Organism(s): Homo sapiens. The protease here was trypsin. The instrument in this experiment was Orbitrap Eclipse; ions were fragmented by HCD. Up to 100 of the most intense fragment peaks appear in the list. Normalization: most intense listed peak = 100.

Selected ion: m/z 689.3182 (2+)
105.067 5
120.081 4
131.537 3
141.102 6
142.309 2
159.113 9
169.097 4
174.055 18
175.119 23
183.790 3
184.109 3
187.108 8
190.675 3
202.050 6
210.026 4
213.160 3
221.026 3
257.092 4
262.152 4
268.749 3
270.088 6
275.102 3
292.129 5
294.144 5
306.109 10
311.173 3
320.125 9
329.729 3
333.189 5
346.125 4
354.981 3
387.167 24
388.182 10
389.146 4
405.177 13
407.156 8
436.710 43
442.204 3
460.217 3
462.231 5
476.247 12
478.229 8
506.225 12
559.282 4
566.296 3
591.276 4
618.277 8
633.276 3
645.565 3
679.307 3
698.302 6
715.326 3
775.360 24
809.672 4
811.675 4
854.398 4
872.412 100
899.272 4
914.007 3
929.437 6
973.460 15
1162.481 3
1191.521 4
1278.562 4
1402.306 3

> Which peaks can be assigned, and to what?
y1+ +R (175.119), y4+ +SVD (476.247), y5+ +D (591.276), y7+ +PS (775.360), y7++ (388.182), y8+ +P (872.412), y8++ (436.710), y9+ +T (973.460), y10+ +W(diox) (1191.521), y11+ +S (1278.562), b2+ +VS (187.108), b3+ +W(diox) (405.177), b4+ +T (506.225), y8-H2O+ (854.398), y9-H2O++ (478.229), b2-H2O+ (169.097), b3-H2O+ (387.167), a2+ (159.113), internal-W(diox)T-CO (292.129), internal-SW(diox) (306.109), internal-W(diox)T (320.125), internal-SW(diox)T-H2O (389.146), internal-SW(diox)T (407.156)

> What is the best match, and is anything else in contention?
VSW(diox)TPPSDSVDR
Estimated confidence: 0.90
Other candidates: n/a